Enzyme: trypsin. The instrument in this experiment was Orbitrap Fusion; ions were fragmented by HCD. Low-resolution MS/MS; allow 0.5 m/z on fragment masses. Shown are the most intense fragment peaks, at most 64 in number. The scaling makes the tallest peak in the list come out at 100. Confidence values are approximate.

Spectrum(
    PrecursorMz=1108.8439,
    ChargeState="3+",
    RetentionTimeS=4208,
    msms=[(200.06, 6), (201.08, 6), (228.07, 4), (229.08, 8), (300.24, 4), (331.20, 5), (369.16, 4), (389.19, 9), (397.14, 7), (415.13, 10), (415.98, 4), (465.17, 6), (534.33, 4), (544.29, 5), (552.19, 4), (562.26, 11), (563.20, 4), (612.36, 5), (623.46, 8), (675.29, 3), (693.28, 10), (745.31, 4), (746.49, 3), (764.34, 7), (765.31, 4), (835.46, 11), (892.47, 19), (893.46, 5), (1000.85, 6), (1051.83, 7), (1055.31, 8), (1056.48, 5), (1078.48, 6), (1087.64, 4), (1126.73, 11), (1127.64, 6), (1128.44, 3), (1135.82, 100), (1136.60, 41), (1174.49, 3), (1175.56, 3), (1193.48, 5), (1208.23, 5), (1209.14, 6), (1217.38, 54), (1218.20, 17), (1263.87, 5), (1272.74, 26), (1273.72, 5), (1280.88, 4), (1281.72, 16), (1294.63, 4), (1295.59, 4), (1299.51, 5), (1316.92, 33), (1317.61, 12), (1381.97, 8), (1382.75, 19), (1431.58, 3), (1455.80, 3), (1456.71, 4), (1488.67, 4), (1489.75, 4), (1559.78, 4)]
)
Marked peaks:
1135.82  y22++
1217.38  y23++ or b23++
1316.92  y25++
892.47  y8 or b8
562.26  b5
835.46  y7
1126.73  y22-H2O++
693.28  b6
415.13  b4
389.19  y3
623.46  y5
229.08  b2
1055.31  b9
764.34  b7
397.14  b4-H2O
1051.83  y20++
201.08  a2
1193.48  y11
1056.48  b9 isotope
544.29  b5-H2O
563.20  b5 isotope
1559.78  y15
765.31  b7 isotope
300.24  b3
1489.75  y14 isotope
1488.67  y14
1294.63  y12
552.19  y4
1175.56  y11-H2O
675.29  b6-H2O
1431.58  y13
1455.80  y27++
Call: N[Deamidated]LADFMAQYPATNVEVAGHTDSVGPDAYNQK
Conf.: 98%
PTMs: deamidation on N1
Monoisotopic mass: 3323.5041 Da
Precursor mass error: +1.7 ppm
Matched intensity: 60%
Bonds covered: 17 of 30
Neutral mass: 3323.510 Da
Residues whose order the peaks leave open: N1-L2, Q8-Y9, P10-A11, T12-V16, D21-G24, P25-D26, N29-K31